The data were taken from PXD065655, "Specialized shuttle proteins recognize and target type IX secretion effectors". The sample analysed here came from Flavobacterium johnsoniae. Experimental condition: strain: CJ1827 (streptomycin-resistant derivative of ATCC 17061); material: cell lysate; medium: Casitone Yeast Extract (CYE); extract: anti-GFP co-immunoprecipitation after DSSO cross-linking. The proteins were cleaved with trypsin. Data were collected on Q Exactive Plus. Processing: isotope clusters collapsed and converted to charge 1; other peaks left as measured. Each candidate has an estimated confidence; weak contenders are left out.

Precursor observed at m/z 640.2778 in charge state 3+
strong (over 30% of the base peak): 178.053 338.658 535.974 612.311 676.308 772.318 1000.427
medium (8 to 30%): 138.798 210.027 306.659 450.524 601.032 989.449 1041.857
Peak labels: 306.659 [y6-64(2+)]; 338.658 [y6(2+)]; 612.311 [y6-64]; 676.308 [y6]; 772.318 [b6]; 1000.427 [b8]
Best hit: ENRENEIDENPAM(ox)ADR
Certainty: weak
Precursor neutral mass: 1917.812 Da